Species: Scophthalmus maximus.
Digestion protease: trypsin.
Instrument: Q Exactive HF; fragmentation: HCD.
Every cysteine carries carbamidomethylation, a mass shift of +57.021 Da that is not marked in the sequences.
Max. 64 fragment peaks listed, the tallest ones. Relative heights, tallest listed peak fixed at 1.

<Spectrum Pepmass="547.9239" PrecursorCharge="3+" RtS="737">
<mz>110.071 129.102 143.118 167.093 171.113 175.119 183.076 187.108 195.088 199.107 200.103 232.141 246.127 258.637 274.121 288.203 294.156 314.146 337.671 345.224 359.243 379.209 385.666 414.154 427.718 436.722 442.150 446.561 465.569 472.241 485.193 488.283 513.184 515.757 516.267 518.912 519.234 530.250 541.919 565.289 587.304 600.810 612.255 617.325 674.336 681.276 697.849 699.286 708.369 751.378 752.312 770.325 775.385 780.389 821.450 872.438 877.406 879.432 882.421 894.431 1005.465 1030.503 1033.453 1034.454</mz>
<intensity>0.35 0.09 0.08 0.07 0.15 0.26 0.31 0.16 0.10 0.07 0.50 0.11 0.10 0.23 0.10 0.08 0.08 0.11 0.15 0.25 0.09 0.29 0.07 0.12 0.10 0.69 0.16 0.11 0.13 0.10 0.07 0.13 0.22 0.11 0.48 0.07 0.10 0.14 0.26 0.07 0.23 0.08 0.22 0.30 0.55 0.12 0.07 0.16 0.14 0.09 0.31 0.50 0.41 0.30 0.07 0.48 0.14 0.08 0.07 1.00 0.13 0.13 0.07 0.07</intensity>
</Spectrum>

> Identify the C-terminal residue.
Arginine (R)

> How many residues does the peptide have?
Number of residues: 16.

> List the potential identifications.
1) SCGHAVSAPTSAHFGR	very strong, 99%

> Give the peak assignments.
y1 175.119; y2 232.141; y3 379.209; y4 516.267; y4(2+) 258.637; y5 587.304; y5(2+) 294.156; y6 674.336; y6(2+) 337.671; y7 775.385; y8 872.438; y8(2+) 436.722; y9(2+) 472.241; y10 1030.503; y10(2+) 515.757; y11(2+) 565.289; y12(2+) 600.810; y13(3+) 446.561; y14(2+) 697.849; y14(3+) 465.569; y15(3+) 518.912; b4 442.150; b5 513.184; b6 612.255; b7 699.286; b8 770.325; b8(2+) 385.666; y8-H2O(2+) 427.718; b7-H2O 681.276; b8-H2O 752.312; a4 414.154; a5 485.193; precursor-H2O(3+) 541.919; internal AV-CO 143.118; internal GH-CO 167.093; internal AV 171.113; internal VS 187.108; internal GH 195.088; internal PT 199.107; Imm-H 110.071